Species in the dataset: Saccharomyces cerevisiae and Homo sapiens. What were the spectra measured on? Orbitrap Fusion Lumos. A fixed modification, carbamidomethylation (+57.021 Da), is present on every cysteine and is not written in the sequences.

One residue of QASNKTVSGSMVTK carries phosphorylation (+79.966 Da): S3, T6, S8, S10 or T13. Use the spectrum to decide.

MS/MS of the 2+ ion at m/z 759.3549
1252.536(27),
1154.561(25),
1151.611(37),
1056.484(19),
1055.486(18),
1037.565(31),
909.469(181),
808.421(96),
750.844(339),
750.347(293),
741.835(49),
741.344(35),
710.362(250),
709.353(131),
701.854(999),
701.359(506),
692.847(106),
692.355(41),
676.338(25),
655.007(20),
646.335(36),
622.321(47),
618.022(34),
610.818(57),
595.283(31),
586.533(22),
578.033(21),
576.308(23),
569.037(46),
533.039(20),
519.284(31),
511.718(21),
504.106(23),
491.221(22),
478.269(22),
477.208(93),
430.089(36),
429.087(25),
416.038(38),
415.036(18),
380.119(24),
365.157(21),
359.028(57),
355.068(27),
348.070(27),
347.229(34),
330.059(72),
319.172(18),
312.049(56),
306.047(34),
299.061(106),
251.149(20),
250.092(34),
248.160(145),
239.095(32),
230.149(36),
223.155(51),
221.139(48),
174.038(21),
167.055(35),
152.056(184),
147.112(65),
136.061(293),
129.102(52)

The residue carrying it is S3: QAS[Phospho]NKTVSGSMVTK. The evidence from y10^2+ at 519.284, y9 at 909.469 and y11 at 1151.611 fits S3 and not T6. Checked against y7 at 709.353, y8 at 808.421 and y9 at 909.469: S3 fits, no fit for S8. Take y7 at 709.353, y8 at 808.421 and y9 at 909.469: this evidence fits S3 and not S10.

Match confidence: confident
Explained peaks: y1-18 = 129.102 | y1 = 147.112 | y2-18 = 230.149 | y2 = 248.160 | y3 = 347.229 | b9^2+ = 477.208 | y4 = 478.269 | b10-18^2+ = 511.718 | y10^2+ = 519.284 | y11^2+ = 576.308 | y12-98^2+ = 610.818 | y6 = 622.321 | y13-98^2+ = 646.335 | y7 = 709.353 | p-98^2+ = 710.362 | p-18^2+ = 750.347 | p-17^2+ = 750.844 | y8 = 808.421 | y9 = 909.469 | y10 = 1037.565 | y11 = 1151.611 | b12-18 = 1252.536